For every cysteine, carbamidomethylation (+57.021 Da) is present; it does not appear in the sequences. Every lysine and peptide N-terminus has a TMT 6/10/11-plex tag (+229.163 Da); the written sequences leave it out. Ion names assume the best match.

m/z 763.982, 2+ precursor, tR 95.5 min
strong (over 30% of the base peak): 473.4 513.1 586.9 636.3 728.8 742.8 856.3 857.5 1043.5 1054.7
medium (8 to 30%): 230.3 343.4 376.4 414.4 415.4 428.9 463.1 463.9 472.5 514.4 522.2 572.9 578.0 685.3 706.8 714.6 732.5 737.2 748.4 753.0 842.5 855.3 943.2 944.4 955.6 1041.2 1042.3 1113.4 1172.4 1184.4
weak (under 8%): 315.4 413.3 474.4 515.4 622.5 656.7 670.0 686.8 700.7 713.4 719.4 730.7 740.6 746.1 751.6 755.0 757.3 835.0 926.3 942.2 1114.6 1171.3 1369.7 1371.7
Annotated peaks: y1 = 376.4; y2 = 473.4; b1 = 343.4; b2 = 414.4; b5 = 713.4; b6 = 842.5; b7 = 955.6; b8 = 1054.7; a1 = 315.4; p-H2O²⁺ = 755.0; b2 M+1 = 415.4; y2 M+1 = 474.4
Likeliest peptide: IAPTTELVPK (0.99)
Chemical formula: C65[13C]8H125N13[15N]2O19
Monoisotopic mass: 1525.9485 Da
Bonds covered: 7 of 9
Source protein: Intermembrane lipid transfer protein VPS13A (VPS13A, Q96RL7)
Protein positions: 1709-1718
Measured neutral mass: 1525.949 Da
Residues whose order the peaks leave open: P3-T5

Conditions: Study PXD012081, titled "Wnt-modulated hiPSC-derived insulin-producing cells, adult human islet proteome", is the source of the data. Organism(s): Homo sapiens. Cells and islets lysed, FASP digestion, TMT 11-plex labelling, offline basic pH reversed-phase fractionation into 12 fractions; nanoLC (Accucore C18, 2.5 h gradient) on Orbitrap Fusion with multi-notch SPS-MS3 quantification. Conditions of this sample: run type: fraction series; material: hiPSC-derived pancreatic endocrine cells and adult pancreatic islets (mixed in TMT pool); extract: basic pH reversed-phase peptide fraction. The protein sample was treated with trypsin for digestion. Acquisition details: instrument Orbitrap Fusion, fragmentation CID. Low-resolution MS/MS; allow 0.5 m/z on fragment masses.